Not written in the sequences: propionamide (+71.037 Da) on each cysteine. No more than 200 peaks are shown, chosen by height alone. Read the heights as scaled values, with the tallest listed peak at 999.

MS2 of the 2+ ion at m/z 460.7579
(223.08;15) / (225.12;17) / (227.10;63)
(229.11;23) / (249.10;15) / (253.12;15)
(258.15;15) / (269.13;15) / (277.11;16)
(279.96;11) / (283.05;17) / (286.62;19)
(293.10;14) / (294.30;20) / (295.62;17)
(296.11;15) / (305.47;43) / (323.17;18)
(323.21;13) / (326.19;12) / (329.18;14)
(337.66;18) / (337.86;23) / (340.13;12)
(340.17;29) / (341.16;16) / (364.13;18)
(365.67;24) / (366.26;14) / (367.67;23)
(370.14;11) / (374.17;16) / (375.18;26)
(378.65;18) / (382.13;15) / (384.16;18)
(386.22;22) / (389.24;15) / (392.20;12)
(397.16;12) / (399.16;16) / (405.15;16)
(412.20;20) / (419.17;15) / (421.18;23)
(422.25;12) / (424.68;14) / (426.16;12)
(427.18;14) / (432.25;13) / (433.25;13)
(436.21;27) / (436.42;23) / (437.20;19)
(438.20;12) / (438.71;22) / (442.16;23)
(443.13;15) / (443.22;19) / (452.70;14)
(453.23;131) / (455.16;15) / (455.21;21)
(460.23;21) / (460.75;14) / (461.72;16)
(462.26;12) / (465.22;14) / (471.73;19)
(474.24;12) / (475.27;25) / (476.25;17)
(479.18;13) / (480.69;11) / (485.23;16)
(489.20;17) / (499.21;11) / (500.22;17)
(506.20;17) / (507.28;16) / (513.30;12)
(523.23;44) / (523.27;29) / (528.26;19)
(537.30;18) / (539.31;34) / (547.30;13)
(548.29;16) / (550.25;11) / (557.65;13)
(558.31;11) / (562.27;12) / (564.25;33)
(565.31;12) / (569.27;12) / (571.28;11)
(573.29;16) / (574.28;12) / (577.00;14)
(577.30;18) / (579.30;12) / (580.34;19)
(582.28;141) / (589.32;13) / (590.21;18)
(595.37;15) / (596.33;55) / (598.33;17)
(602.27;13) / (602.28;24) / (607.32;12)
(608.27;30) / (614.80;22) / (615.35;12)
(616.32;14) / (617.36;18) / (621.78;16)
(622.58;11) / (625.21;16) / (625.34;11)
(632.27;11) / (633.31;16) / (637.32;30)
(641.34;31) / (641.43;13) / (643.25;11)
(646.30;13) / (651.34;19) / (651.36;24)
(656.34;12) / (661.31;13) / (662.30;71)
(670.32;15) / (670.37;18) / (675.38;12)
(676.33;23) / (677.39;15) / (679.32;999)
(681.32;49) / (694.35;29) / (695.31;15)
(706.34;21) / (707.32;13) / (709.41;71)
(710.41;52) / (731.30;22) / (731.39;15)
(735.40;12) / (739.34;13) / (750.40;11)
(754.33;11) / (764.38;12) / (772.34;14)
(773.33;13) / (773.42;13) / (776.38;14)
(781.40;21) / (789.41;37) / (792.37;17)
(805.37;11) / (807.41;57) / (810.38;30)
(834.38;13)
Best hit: LKPEFMR, probability 85%; else other, probability 15%
Formula: C42H69N11O10S
Monoisotopic mass: 919.4950 Da
Error: +6.8 ppm
Intensity explained: 36%
Backbone bonds with an ion: 5 of 6
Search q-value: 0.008
Residues whose order the peaks leave open: M6-R7
Fragment matches:
y3: 453.23
y4: 582.28
y5: 679.32
y5^2+: 340.17
y6: 807.41
b5: 615.35
y3-NH3: 436.21
y5-H2O: 661.31
y5-NH3: 662.30
y6-H2O: 789.41
b5-NH3: 598.33
int(PEF): 374.17

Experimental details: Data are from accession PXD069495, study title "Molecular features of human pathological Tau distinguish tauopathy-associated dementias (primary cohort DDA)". Sample organism: Homo sapiens. Experimental condition: material: cerebral cortex; clinical group: chronic traumatic encephalopathy; extract: sarkosyl-insoluble fraction. The protease here was trypsin. The instrument in this experiment was timsTOF Pro.